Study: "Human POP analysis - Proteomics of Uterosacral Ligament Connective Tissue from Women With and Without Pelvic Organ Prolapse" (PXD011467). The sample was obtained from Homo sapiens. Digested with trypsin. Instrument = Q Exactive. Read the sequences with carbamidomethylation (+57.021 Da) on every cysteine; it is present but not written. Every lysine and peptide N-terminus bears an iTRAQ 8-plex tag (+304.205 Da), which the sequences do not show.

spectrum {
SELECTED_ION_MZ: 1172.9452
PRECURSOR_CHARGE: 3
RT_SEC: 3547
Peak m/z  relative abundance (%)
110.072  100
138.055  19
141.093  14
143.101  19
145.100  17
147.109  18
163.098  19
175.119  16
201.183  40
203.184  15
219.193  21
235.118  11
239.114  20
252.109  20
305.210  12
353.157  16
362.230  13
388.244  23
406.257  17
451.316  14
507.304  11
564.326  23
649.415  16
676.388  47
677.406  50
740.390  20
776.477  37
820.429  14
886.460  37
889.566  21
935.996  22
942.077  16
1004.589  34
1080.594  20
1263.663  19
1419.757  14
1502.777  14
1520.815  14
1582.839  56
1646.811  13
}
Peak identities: 110.072 is imm. H; 175.119 is y1; 235.118 is internal PH; 239.114 is internal TH; 252.109 is internal HN; 305.210 is cleaved tag; 353.157 is internal THN; 406.257 is b1; 507.304 is b2; 564.326 is b3; 649.415 is a4; 676.388 is y6-CH4SO; 677.406 is b4; 740.390 is y6; 776.477 is b5; 820.429 is b14-H2O++; 886.460 is b15++; 889.566 is b6; 935.996 is b16++; 1004.589 is b7; 1080.594 is y10-CH4SO; 1263.663 is b10; 1419.757 is b12; 1502.777 is b13-H2O; 1520.815 is b13; 1582.839 is y14-CH4SO; 1646.811 is y14
Proposed peptide: TTGIVLDSGDGVTHNVPIYEGYALPHAIM[Oxidation]R
ID confidence: 0.90
Modified residues: oxidation on M29
Chemical formula: C149[13C]7H246N41[15N]O48S
Calculated mass: 3515.8026 Da
Mass error: +3.2 ppm
Explained intensity: 74%
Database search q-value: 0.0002
Measured neutral mass: 3515.814 Da
Order taken from the database: S8-D10, G11-V12, H14-N15, P17-L24, P25-M29